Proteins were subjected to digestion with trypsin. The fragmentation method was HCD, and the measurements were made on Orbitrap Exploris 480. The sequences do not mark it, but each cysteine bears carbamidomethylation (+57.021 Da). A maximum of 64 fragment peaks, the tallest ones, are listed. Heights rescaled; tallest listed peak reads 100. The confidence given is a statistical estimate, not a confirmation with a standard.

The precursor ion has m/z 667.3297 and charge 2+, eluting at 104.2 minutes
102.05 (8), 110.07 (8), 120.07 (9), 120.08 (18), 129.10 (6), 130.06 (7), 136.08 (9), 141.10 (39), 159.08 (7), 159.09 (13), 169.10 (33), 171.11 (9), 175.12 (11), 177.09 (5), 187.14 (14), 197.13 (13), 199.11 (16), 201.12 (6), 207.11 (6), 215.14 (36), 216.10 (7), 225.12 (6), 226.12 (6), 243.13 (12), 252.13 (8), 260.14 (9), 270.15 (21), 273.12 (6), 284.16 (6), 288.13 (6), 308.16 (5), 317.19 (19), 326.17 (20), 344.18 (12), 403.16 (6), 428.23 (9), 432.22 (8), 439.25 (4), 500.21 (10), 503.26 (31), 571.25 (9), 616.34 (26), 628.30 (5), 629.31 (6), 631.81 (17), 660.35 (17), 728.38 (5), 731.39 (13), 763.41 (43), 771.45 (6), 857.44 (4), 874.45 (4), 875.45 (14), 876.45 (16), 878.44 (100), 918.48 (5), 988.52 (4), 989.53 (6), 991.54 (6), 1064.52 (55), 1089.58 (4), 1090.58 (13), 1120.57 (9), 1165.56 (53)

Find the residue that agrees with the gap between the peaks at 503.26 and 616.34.
The observed gap, 113.08, agrees with the residue mass of leucine or isoleucine (L/I), 113.08.

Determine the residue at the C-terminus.
Arginine [R].

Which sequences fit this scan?
APTWDFIADAAR
ID confidence: 99%

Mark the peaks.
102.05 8 ?
110.07 8 ?
120.07 9 ?
120.08 18 Imm-F
129.10 6 ?
130.06 7 ?
136.08 9 ?
141.10 39 a2+
159.08 7 ?
159.09 13 Imm-W
169.10 33 b2+
171.11 9 internal PT-CO
175.12 11 y1+
177.09 5 ?
187.14 14 ?
197.13 13 ?
199.11 16 internal PT
201.12 6 ?
207.11 6 ?
215.14 36 ?
216.10 7 ?
225.12 6 ?
226.12 6 ?
243.13 12 ?
252.13 8 b3-H2O+
260.14 9 internal TW-CO
270.15 21 b3+
273.12 6 ?
284.16 6 ?
288.13 6 internal TW
308.16 5 ?
317.19 19 y3+
326.17 20 ?
344.18 12 ?
403.16 6 internal TWD
428.23 9 ?
432.22 8 y4+
439.25 4 ?
500.21 10 internal PTWD
503.26 31 y5+
571.25 9 b5+
616.34 26 y6+
628.30 5 ?
629.31 6 ?
631.81 17 y11++
660.35 17 ?
728.38 5 ?
731.39 13 ?
763.41 43 y7+
771.45 6 ?
857.44 4 ?
874.45 4 ?
875.45 14 ?
876.45 16 ?
878.44 100 y8+
918.48 5 ?
988.52 4 ?
989.53 6 ?
991.54 6 ?
1064.52 55 y9+
1089.58 4 ?
1090.58 13 ?
1120.57 9 ?
1165.56 53 y10+

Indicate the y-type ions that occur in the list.
y1, y3, y4, y5, y6, y7, y8, y9, y10 and y11.

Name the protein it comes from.
Mannitol-binding component of ABC transporter (mtlE, Q1MBH6, Rhizobium johnstonii), residues 156 to 167 (not unique: other genes encoding it, 8).